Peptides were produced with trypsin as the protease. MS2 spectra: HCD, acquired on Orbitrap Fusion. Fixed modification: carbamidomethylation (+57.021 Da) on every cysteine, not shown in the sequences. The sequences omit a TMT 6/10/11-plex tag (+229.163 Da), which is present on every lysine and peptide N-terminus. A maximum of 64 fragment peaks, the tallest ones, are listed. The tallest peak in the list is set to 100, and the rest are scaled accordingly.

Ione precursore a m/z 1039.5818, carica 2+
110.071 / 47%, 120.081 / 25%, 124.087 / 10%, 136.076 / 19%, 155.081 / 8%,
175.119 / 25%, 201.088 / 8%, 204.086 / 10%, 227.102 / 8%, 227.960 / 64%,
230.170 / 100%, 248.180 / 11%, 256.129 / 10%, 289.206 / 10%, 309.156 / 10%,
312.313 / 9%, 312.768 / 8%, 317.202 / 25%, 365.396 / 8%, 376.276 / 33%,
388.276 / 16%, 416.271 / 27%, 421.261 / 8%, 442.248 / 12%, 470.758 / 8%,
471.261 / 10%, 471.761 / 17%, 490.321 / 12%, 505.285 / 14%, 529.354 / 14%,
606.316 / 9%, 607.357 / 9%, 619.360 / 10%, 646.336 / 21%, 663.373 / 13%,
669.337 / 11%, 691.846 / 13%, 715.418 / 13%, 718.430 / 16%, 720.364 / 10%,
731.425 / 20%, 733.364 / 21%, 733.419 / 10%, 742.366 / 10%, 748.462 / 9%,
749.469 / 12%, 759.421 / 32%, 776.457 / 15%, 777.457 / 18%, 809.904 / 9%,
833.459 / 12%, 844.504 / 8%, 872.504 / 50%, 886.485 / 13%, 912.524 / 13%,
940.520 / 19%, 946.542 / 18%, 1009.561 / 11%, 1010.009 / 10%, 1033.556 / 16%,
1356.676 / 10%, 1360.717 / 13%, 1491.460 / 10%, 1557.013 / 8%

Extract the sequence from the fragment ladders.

Precursor record: m/z 1039.5818 | charge 2+ | neutral mass 2077.149 Da.

With water plus a proton (19.018) as the starting point, the y ladder from the C-terminus reads:
y1 376.276: +357.258 = K(+229.16)
y2 490.321: +114.045 = N
y3 619.360: +129.039 = E
y4 718.430: +99.070 = V
y5 833.459: +115.029 = D
y6 946.542: +113.083 = L/I
Beyond the last y ion, up to the whole peptide (MH+): 1131.61 = an unassigned stretch

b ladder, read from the N-terminal end, beginning with a proton (1.007):
b1 317.202: +316.195 = S with the terminal +229.16
b2 416.271: +99.069 = V
b3 529.354: +113.083 = L/I
b 715.418: +186.064 = a gap that could be W, or A + D, or E + G
b 886.485: +171.067 = a gap that could be G + N
b 1033.556: +147.071 = F
b 1360.717: +327.161 = an unassigned stretch

From b 1033.556, y 946.542 and the neutral mass: 99.07 = V

Combined: SVL(186.064 Da)(171.067 Da)FVLDVENK. These steps give only the mass of each gap. Mass does not tell L from I, so L stands for either.

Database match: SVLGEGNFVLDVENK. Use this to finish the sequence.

186.064 = GE (calculated 186.064)
171.067 = GN (calculated 171.064)
Total: 2077.146 Da calculated, 2077.149 Da from the precursor.

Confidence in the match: 0.99
Annotated peaks: 376.28 y1; 490.32 y2; 619.36 y3; 718.43 y4; 833.46 y5; 946.54 y6; 317.20 b1; 416.27 b2; 529.35 b3; 715.42 b5; 886.49 b7; 1033.56 b8; 1360.72 b11; 289.21 a1; 388.28 a2; 120.08 F immonium; 230.17 cleaved tag